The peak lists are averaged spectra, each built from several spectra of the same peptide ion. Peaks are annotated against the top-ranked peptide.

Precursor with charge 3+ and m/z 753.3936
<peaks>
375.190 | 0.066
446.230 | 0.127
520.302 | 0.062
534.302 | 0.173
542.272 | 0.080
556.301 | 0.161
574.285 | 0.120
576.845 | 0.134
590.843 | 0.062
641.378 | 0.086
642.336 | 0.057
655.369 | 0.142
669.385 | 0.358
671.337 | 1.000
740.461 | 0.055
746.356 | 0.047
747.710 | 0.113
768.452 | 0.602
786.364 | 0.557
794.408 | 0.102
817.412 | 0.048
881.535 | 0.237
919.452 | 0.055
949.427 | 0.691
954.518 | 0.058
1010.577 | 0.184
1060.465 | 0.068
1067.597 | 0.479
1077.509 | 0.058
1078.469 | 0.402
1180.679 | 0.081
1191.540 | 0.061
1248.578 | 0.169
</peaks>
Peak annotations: 375.190 (y3); 446.230 (y4); 574.285 (y5); 671.337 (y6); 786.364 (y7); 949.427 (y8); 1078.469 (y9); 1191.540 (y10); 1248.578 (y11); 556.301 (b5); 669.385 (b6); 768.452 (b7); 881.535 (b8); 1010.577 (b9); 1067.597 (b10); 534.302 (b10(2+)); 1180.679 (b11); 590.843 (b11(2+)); 655.369 (b12(2+)); 794.408 (b14(2+)); 1060.465 (y9-H2O); 740.461 (a7); 747.710 (parent-NH3(3+))
Peptide: GKEQLLVIEGIEYDPQANNK [99%]
Modifications: none | Molecular formula: C99H160N26O34 | Cleavages seen: 13 of 19 | Residues the ladder does not order: G1-L5, N18-K20

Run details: The sample derives from Zea mays. Frag. method: CID.